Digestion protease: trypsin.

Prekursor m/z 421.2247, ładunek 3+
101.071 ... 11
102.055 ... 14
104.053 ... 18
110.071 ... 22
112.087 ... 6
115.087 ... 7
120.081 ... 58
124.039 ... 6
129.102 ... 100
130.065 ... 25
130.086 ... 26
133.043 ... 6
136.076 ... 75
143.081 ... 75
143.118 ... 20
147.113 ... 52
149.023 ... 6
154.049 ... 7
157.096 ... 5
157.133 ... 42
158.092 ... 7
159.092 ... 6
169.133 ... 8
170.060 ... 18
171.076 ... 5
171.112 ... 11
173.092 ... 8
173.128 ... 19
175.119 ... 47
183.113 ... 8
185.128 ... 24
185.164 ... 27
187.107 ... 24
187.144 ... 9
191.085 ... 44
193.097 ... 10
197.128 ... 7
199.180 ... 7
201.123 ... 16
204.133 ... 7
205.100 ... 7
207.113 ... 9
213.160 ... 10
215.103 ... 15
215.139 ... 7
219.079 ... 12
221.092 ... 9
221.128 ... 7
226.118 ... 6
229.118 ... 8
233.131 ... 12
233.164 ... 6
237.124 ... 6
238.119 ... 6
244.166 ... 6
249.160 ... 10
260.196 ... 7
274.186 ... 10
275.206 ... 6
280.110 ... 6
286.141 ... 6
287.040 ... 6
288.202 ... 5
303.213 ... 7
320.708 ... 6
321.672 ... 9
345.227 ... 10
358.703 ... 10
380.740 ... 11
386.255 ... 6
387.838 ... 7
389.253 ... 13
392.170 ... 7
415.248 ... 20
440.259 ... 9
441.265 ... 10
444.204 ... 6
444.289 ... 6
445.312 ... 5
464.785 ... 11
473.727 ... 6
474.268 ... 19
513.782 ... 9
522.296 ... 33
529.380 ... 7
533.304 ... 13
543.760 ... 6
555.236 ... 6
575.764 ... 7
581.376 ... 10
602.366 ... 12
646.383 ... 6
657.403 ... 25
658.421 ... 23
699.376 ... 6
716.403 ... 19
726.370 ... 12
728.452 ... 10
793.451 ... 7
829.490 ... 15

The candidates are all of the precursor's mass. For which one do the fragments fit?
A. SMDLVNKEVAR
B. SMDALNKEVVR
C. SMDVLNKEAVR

Choice C (SMDVLNKEAVR).

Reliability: 99%
Assigned peaks: y1 at 175.12 | a2 at 191.09 | y9 2+ at 522.30 | y7 2+ at 415.25 | y4 at 474.27 | y6 at 716.40 | immonium M at 104.05 | y7 at 829.49 | immonium E at 102.06 | y5 at 602.37 | b2 at 219.08 | y8 2+ at 464.79 | y6 2+ at 358.70 | y2 at 274.19 | y3 at 345.23 | y9-NH3 2+ at 513.78 | y1-NH3 at 158.09 | y6-NH3 at 699.38 | immonium R-NH3 at 112.09